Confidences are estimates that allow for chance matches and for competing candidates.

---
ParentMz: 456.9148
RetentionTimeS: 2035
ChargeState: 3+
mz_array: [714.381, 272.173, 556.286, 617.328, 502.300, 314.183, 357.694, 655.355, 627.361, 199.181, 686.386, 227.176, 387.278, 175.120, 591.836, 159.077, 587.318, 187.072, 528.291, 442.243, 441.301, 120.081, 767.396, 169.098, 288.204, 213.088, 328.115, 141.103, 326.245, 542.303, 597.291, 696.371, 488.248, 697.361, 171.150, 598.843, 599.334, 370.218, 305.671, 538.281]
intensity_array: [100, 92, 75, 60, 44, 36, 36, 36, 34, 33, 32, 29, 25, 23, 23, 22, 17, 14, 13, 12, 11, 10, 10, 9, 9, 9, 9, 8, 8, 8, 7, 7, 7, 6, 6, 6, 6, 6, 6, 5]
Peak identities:
- y1 +R, 175.12
- y2 +L, 288.20
- y4 +DV, 502.30
- y5 +D, 617.33
- y6 +P, 714.38
- y6 2+, 357.69
- y9 2+ +RNV, 542.30
- y6-H2O, 696.37
- b4-H2O, 538.28
- internal PD, 213.09
- internal PDD, 328.12
Best match: (ac)-SRRNVPDDVLR
Probability: 90%
Calculated mass: 1367.7270 Da
Cleavages seen: 6 of 10
Organism: Homo sapiens
Neutral mass: 1367.723 Da
Residues the ladder does not order: S1-R2, R3-V5, D8-V9

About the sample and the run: Taxonomy: Homo sapiens. Method used for fragmentation: HCD.